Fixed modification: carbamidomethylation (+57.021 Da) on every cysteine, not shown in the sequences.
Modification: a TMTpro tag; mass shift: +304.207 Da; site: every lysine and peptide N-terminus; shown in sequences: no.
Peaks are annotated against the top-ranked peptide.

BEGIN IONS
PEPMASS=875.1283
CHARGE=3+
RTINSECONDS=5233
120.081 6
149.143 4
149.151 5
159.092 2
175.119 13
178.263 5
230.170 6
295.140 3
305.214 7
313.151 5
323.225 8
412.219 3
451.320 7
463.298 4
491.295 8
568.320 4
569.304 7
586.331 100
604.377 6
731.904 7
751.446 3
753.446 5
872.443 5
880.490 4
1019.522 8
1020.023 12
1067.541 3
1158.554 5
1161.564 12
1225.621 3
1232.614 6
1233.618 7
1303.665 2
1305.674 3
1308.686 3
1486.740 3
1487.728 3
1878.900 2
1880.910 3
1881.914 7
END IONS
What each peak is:
mz,ion
175.119,y1 +R
586.331,y5
1161.564,y10
1486.740,y13 +PLD
872.443,y15 2+ +TR
491.295,b1 +W
604.377,b2 +L
751.446,b3 +F
880.490,b4 +E
731.904,b9 2+
1019.522,b14 2+
568.320,y5-H2O
569.304,y5-NH3
463.298,a1
295.140,internal PSQ-H2O
313.151,internal PSQ
412.219,internal PSQV
120.081,immonium F
159.092,immonium W
305.214,intact tag
1020.023,b14 2+ isotope
Assignment: WLFETRPLDAFNQDPSQVR, fairly high
Chemical formula: C113[13C]7H180N30[15N]2O34
Theoretical neutral mass: 2622.3515 Da
Matched intensity: 72%
Backbone bonds with an ion: 8 of 18
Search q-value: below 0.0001
Source protein: Xin actin-binding repeat-containing protein 1 (Xirp1, O70373)
Protein positions: 271-289
Neutral mass: 2622.363 Da
Stretches of unproven order: T5-R6, P7-D9, A10-D14, P15-V18

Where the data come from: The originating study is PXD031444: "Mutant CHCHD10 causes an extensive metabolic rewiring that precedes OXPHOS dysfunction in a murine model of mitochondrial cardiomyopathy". The specimen is from Mus musculus. Conditions of this sample: material: heart. Digestion protease: trypsin. Instrument: Orbitrap Fusion Lumos (fragmentation by HCD).